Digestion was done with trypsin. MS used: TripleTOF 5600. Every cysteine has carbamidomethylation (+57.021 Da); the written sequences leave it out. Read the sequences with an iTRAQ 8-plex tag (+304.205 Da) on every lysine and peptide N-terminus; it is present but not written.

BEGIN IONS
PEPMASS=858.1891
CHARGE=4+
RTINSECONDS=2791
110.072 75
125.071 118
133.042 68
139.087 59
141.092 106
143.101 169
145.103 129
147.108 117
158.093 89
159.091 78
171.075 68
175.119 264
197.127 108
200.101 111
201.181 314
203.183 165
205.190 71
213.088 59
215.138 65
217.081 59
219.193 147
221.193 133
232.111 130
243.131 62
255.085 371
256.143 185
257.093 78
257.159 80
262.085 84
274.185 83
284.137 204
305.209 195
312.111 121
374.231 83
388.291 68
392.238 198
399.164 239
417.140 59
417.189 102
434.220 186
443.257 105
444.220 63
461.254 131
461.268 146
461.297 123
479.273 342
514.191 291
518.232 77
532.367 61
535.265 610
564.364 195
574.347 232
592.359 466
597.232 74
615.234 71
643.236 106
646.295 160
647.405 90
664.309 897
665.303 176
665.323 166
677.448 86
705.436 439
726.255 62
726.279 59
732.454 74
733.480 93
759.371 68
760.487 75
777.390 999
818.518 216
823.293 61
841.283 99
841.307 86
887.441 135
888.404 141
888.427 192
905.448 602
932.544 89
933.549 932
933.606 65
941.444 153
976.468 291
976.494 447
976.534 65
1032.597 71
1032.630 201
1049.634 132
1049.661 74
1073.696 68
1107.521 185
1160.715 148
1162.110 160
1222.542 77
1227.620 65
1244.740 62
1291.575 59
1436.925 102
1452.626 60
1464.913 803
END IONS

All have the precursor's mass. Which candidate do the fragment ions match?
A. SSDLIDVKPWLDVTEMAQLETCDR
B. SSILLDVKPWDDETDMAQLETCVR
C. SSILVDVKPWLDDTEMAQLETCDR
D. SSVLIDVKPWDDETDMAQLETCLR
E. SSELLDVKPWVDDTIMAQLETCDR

SSILLDVKPWDDETDMAQLETCVR, labeled B. Matches (b and y ions) = 4 for A, 21 for B, 5 for C, 3 for D and 4 for E.

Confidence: secure, 99%
Annotation: 777.39 (y(6)); 933.55 (b(6)); 664.31 (y(5)); 1464.91 (b(8)); 535.27 (y(4)); 905.45 (y(7)); 592.36 (b(3)); 976.49 (y(8)); 705.44 (b(4)); 479.27 (b(2)); 514.19 (int. PWDD); 175.12 (y(1)); 399.16 (int. PWD); 574.35 (b(3)-H2O); 818.52 (b(5)); 284.14 (int. PW); 1032.63 (b(7)); 392.24 (b(1)); 305.21 (cleaved tag); 564.36 (a(3)); 888.43 (y(7)-NH3); 434.22 (y(3)); 256.14 (int. PW-CO); 1107.52 (y(9)); 646.30 (y(5)-H2O); 1162.11 (b(15)++); 461.27 (b(2)-H2O); 887.44 (y(7)-H2O); 200.10 (int. AQ); 643.24 (int. PWDDE); 417.19 (y(3)-NH3); 1436.93 (a(8)); 158.09 (y(1)-NH3); 677.45 (a(4)); 262.09 (int. TC); 274.19 (y(2)); 257.16 (y(2)-NH3); 159.09 (imm W); 518.23 (y(4)-NH3); 1222.54 (y(10)); 760.49 (int. LDVK); 133.04 (imm C(cam)); 759.37 (y(6)-H2O); 215.14 (int. LE-CO); 1227.62 (b(16)++); 444.22 (y(7)-H2O++); 243.13 (int. LE); 1452.63 (y(12)); 217.08 (int. TD); 417.14 (int. WDD)